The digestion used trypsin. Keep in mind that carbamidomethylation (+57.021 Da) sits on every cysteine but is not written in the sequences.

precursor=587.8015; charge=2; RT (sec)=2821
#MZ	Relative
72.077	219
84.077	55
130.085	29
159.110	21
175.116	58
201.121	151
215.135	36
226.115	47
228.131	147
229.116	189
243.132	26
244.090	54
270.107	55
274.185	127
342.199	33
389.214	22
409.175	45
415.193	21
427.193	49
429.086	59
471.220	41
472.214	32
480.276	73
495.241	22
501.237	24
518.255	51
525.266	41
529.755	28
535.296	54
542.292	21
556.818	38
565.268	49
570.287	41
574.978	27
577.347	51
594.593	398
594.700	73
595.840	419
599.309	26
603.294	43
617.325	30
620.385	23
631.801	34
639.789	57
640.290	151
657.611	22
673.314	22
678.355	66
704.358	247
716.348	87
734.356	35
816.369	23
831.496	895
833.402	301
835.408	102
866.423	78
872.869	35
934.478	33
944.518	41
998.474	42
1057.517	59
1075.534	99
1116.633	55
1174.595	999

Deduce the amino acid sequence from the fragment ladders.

Since the precursor at m/z 587.8015 has charge 2+, its neutral mass is 1173.588 Da.

y series, C-terminal residue first, counted from water plus a proton (19.018):
y1 175.116: +156.098 = R
y2 274.185: +99.069 = V
y3 389.214: +115.029 = D
y4 518.255: +129.041 = E
y5 617.325: +99.070 = V
y6 704.358: +87.033 = S
y7 833.402: +129.044 = E
y9 1075.534: +242.132 = possibly E + L/I, or K + N
The last y ion falls 99.06 short of MH+, which corresponds to V

The b-ion series, read from the N-terminus, with a start of 1.007 (one proton):
b2 229.116: +228.109 = possibly D + L/I, or E + V, or M + P
b3 342.199: +113.083 = L/I

Joining the ladders at b 229.116 and y 1075.534: 129.05 = E

The matched peptide reads VEIESVEDVR and has a calculated mass of 1173.588 Da. The ladders do not distinguish L from I.

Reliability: high, 99%
Assignments: 175.116 -> y1; 201.121 -> a2; 229.116 -> b2; 274.185 -> y2; 342.199 -> b3; 389.214 -> y3; 501.237 -> y4-NH3; 518.255 -> y4; 529.755 -> y9-NH3++; 599.309 -> y5-H2O; 617.325 -> y5; 704.358 -> y6; 816.369 -> y7-NH3; 833.402 -> y7; 1057.517 -> y9-H2O; 1075.534 -> y9; 1174.595 -> precursor